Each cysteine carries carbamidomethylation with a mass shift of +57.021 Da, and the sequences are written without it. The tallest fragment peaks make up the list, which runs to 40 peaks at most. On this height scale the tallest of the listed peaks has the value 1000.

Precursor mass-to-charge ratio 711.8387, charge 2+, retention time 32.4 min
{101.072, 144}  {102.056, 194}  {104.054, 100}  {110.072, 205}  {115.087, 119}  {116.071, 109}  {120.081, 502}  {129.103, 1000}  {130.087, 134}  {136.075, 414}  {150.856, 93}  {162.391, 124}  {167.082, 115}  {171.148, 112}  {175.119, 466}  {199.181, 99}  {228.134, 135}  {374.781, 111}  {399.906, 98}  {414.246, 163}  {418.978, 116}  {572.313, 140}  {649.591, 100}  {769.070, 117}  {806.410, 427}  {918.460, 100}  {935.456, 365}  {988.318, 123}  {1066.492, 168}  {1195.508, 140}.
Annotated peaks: y1 +R at 175.119; y4 +PAA at 414.246; y6 +SA at 572.313; y8 +SF at 806.410; y9 +E at 935.456; y10 +M at 1066.492; b3 +AGV at 228.134; a2 at 101.072; Imm-E at 102.056; Imm-M at 104.054; Imm-F at 120.081
Candidates, best first:
1. AGVEMESFSAPAAR | secure, 99%
Modifications: none
Theoretical neutral mass: 1421.6609 Da
Explained intensity: 45%
Bonds covered: 7 of 13
Residues whose order the peaks leave open: A1-V3, S7-F8, S9-A10, P11-A13

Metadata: The sample was sourced from Salmo salar. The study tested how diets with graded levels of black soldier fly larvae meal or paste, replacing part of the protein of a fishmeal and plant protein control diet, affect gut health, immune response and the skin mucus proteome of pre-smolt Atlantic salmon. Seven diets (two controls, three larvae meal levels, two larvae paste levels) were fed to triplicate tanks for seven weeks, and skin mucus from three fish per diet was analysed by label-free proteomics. Recorded for this sample: material: skin mucus; time: 7 weeks of feeding. Digested with trypsin. The mass spectrometer used was Q Exactive, with HCD as the fragmentation method.